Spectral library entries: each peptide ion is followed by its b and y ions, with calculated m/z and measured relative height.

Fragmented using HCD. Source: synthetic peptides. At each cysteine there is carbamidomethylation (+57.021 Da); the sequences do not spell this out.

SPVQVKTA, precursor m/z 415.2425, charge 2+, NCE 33
```text
185.092 100 b2
191.103 59 y2
284.160 24 b3
319.198 77 y3
320.195 9 b6(2+)
371.727 72 y7(2+)
412.219 32 b4
418.266 39 y4
511.287 21 b5
546.325 63 y5
645.393 56 y6
```

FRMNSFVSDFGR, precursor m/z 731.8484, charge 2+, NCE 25
```text
175.119 7 y1
232.140 2 y2
304.177 6 b2
379.209 100 y3
494.236 1 y4
549.260 1 b4
581.268 5 y5
636.292 1 b5
644.793 1 b11(2+)
680.336 4 y6
783.361 3 b6
827.405 2 y7
882.429 5 b7
914.437 2 y8
969.461 2 b8
1028.480 3 y9
1084.488 63 b9
1159.520 8 y10
1231.556 2 b10
1288.578 3 b11
```

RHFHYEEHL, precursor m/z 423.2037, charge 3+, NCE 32
```text
132.102 45 y1
147.587 7 b2(2+)
221.121 4 b3(2+)
269.161 63 y2
289.651 65 b4(2+)
294.167 70 b2
371.183 37 b5(2+)
398.203 17 y3
414.188 13 y6(2+)
435.704 86 b6(2+)
441.236 98 b3
500.225 47 b7(2+)
527.246 19 y4
568.755 8 b8(2+)
578.295 100 b4
690.309 36 y5
741.358 10 b5
827.368 7 y6
870.401 19 b6
999.443 39 b7
```

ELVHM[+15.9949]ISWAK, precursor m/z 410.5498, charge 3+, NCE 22
```text
147.113 8 y1
218.150 10 y2
246.134 3 y4(2+)
370.194 10 b6(2+)
376.194 2 y6(2+)
404.229 31 y3
444.723 100 y7(2+)
491.261 48 y4
494.258 83 y8(2+)
550.800 6 y9(2+)
604.345 6 y5
751.381 7 y6
```